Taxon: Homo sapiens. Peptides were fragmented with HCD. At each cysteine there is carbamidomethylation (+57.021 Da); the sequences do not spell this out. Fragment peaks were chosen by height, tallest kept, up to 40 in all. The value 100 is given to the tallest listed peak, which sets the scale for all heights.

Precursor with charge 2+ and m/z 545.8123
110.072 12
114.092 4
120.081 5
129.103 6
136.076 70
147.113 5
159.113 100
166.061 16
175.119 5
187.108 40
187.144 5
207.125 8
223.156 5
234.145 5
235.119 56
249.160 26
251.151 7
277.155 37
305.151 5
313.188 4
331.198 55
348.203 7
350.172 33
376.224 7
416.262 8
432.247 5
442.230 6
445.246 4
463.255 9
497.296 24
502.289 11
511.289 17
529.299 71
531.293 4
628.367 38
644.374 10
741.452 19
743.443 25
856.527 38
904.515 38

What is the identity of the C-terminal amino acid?
Lysine (K)

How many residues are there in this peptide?
The peptide is 10 residues long.

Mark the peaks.
y1-H2O 129.10 | immonium Y 136.08 | y1 147.11 | a2 159.11 | b2 187.11 | y2 234.15 | internal-YL-CO 249.16 | internal-YL 277.16 | y3-H2O 313.19 | y3 331.20 | b3 350.17 | internal-VYL 376.22 | y4 432.25 | b4-H2O 445.25 | b4 463.26 | y5-H2O 511.29 | y5 529.30 | y6 628.37 | y7 741.45 | y8 904.52

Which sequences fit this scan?
SVYLVPTPSK
Chance of being right: 0.99

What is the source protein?
Breast cancer anti-estrogen resistance protein 1 (BCAR1, P56945), residues 113 to 122.

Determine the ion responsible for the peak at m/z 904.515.
That's y8 at m/z 904.515, in other words the last 8 residues (YLVPTPSK), charge 1+.